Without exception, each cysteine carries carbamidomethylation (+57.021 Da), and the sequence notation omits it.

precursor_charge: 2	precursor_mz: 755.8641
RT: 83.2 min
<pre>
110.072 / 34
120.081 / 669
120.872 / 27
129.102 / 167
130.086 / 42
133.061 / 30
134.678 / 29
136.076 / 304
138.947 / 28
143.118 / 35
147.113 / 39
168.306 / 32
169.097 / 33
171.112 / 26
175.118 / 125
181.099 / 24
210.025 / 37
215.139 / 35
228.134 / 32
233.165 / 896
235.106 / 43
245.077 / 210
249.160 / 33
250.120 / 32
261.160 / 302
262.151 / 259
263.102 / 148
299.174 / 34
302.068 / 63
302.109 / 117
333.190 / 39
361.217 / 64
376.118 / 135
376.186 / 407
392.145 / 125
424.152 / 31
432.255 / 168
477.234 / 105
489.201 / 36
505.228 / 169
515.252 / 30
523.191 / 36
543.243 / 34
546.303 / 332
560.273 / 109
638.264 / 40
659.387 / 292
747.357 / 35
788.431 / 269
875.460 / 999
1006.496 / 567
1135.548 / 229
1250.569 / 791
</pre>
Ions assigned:
- imm F, 120.081
- internal AV-CO, 143.118
- internal AV, 171.112
- y1, 175.118
- internal LN, 228.134
- a2, 233.165
- internal FD-CO, 235.106
- internal DE, 245.077
- b2, 261.160
- y2, 262.151
- internal FD, 263.102
- internal LNA, 299.174
- y3, 361.217
- internal DEM, 376.118
- b3, 376.186
- internal FDE, 392.145
- y4, 432.255
- a4, 477.234
- b4, 505.228
- y5, 546.303
- y6, 659.387
- parent-NH3++, 747.357
- y7, 788.431
- y8, 875.460
- y9, 1006.496
- y10, 1135.548
- y11, 1250.569
Ranking:
  LFDEMSELNAVSR [confident, 99%]
Chemical formula: C64H103N17O23S
Calculated mass: 1509.7133 Da
Mass error: +0.2 ppm
Matched intensity: 84%

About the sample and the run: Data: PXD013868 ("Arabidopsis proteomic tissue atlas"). This one is from Arabidopsis thaliana. Recorded for this sample: strain: Columbia-0; genotype: wild type. Protease for the digest: trypsin. Spectra were recorded on Q Exactive HF using HCD fragmentation.